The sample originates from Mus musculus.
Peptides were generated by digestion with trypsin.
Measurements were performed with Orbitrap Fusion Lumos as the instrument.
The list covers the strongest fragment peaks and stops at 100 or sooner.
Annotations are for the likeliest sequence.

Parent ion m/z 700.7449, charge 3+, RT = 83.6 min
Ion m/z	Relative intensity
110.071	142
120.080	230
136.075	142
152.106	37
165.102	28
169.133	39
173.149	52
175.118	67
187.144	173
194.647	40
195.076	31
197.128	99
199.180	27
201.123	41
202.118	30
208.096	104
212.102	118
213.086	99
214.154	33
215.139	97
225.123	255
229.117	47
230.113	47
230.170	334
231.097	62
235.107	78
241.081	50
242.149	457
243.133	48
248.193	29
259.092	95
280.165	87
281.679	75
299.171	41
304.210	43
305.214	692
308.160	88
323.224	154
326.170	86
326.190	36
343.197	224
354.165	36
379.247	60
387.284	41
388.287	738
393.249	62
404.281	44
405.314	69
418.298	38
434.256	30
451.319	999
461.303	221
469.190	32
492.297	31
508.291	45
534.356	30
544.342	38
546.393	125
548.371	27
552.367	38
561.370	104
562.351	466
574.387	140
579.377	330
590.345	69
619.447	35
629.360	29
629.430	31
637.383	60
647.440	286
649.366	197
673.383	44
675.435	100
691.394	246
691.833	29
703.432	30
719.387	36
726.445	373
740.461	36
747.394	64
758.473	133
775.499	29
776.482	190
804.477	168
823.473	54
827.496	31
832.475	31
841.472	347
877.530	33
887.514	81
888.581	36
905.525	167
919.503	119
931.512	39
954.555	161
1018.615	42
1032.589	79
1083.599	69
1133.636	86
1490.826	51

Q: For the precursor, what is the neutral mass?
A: 2099.213 Da; that is (m/z − 1.00728) times 3.

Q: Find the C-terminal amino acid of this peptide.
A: Lysine, symbol K.

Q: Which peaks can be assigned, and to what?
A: 451.32 -> y1; 579.38 -> y2; 726.45 -> y3; 841.47 -> y4; 954.56 -> y5; 1083.60 -> y6; 242.15 -> b2; 343.20 -> b3; 888.58 -> b5; 561.37 -> y2-H2O; 562.35 -> y2-NH3; 281.68 -> y2-NH3++; 225.12 -> b2-NH3; 326.17 -> b3-NH3; 214.15 -> a2; 629.43 -> internal-TLK(+304.21)-H2O; 647.44 -> internal-TLK(+304.21); 673.38 -> internal-K(+304.21)EE-H2O; 675.44 -> internal-LK(+304.21)E; 691.39 -> internal-K(+304.21)EE; 775.50 -> internal-QTLK(+304.21); 776.48 -> internal-TLK(+304.21)E; 804.48 -> internal-LK(+304.21)EE; 120.08 -> Imm-F; 305.21 -> intact tag

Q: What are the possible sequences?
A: LQTLK(+304.21)EELDFQK(+304.21), 0.99

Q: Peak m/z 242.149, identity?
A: The ion b2 gives the peak at m/z 242.149; it corresponds to the first 2 residues (LQ), charge 1+.

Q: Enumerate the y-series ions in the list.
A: y1, y2, y3, y4, y5 and y6.

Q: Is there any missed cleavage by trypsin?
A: missed=1; after K5.

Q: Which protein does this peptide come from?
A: Prelamin-A/C (Lmna, P48678), residues 197 to 208.